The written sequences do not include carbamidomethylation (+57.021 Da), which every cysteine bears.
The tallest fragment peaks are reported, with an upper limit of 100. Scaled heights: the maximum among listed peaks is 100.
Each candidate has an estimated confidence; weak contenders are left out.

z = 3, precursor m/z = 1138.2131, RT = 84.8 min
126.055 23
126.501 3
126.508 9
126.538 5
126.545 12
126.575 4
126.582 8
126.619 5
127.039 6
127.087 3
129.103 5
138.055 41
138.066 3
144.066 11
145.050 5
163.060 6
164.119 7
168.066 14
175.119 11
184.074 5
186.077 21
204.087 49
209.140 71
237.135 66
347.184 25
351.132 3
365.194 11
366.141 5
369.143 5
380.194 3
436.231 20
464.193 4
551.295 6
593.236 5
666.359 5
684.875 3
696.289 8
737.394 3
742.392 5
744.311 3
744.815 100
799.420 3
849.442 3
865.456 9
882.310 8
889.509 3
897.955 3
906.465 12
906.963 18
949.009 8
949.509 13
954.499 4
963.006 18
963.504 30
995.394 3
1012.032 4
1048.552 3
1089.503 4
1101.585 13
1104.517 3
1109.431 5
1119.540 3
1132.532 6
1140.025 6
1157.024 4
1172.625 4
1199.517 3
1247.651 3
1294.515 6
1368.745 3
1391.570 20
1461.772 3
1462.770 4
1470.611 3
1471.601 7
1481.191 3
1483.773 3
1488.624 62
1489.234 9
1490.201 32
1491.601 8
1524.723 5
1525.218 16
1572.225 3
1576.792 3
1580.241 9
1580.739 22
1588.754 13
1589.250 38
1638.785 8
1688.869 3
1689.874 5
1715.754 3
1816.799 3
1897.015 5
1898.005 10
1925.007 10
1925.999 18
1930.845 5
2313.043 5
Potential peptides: {"HVQAPVTRPDAPVNNTGGLPPGQNICEECER": 0.99}
Modified residues: only the fixed ones; Precursor mass error: +3.7 ppm; Matched intensity: 63%; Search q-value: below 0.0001; Protein: PDZ and LIM domain protein Zasp (A0A8R2R3L2); Protein's organism: Bombyx mori; Measured neutral mass: 3411.617 Da; Order not shown by the fragments: H1-V2, P5-R8, P9-D10, P12-V13, G22-Q23, C26-E27, C29-E30
Matched peaks: y1 175.12, a2 209.14, b2 237.14, b3-H2O 347.18, b3 365.19, internal PPGQ 380.19, b4 436.23, y3 464.19, b10++ 551.30, y4 593.24, internal PVTRPD 666.36, b13++ 684.88, y11++ 696.29, y12++ 744.82, b16++ 849.44, y6 882.31, b8 889.51, b18-NH3++ 897.96, b18++ 906.47, b18++ isotope 906.96, b19-NH3++ 954.50, b19++ 963.01, b19++ isotope 963.50, y7 995.39, b10 1101.59, y8 1109.43, parent-NH3+++ 1132.53, b11 1172.63, y10 1294.52, b13 1368.75, y11 1391.57, y12-H2O 1470.61, y12-NH3 1471.60, y12 1488.62, y28++ 1524.72, y28++ isotope 1525.22, y29-NH3++ 1580.24, y29-NH3++ isotope 1580.74, y29++ 1588.75, y29++ isotope 1589.25, y15 1715.75, y16 1816.80, a19 1897.02, a19 isotope 1898.01, b19 1925.01, b19 isotope 1926.00, y17 1930.85

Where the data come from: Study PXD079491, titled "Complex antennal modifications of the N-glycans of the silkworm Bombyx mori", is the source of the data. The sample material stems from Bombyx mori. The sample: extract: HILIC glycopeptide enrichment, trypsin in-solution digest. Enzyme: trypsin. The instrument was Q Exactive HF, and the fragmentation method was HCD.